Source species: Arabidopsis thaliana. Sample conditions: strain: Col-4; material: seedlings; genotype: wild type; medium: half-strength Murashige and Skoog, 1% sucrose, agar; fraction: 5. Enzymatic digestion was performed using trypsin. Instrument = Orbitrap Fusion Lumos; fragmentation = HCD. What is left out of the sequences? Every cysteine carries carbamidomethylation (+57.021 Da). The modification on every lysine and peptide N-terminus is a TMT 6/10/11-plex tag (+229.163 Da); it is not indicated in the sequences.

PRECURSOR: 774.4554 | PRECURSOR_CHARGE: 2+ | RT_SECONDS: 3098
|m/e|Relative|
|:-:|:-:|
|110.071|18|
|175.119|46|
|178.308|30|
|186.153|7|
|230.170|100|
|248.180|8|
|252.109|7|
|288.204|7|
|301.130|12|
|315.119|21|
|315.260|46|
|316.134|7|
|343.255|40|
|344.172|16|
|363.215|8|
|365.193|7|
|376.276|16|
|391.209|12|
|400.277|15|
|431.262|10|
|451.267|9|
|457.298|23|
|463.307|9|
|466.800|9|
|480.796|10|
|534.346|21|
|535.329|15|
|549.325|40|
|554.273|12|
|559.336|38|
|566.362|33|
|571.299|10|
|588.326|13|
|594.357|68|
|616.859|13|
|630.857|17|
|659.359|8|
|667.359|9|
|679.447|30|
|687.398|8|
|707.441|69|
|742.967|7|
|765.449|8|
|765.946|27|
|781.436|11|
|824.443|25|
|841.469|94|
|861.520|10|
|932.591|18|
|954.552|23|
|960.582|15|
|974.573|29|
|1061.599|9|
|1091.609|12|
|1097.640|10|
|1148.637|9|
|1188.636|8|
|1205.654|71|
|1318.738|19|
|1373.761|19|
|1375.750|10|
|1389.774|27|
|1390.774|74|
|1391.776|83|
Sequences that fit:
#1 IGGHLPGVHYIR	0.99
Mods: only the fixed ones; Formula: C69[13C]4H115N20[15N]O16; Calculated mass: 1546.8935 Da; Precursor mass error: +1.8 ppm; Matched intensity: 66%; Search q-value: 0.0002; Neutral mass: 1546.896 Da
Marked peaks: 175.119 y1+, 288.204 y2+, 451.267 y3+, 588.326 y4+, 687.398 y5+, 841.469 y7+, 954.552 y8+, 1091.609 y9+, 1148.637 y10+, 1205.654 y11+, 343.255 b1+, 400.277 b2+, 457.298 b3+, 594.357 b4+, 707.441 b5+, 861.520 b7+, 431.262 b7++, 960.582 b8+, 480.796 b8++, 1097.640 b9+, 549.325 b9++, 630.857 b10++, 571.299 y4-NH3+, 824.443 y7-NH3+, 1188.636 y11-NH3+, 315.260 a1+, 566.362 a4+, 679.447 a5+, 932.591 a8+, 765.449 parent-H2O++, 765.946 parent-NH3++, 252.109 int GGH, 301.130 int HY, 365.193 int GGHL, 391.209 int PGVH, 554.273 int PGVHY, 667.359 int PGVHYI, 110.071 imm H, 230.170 whole tag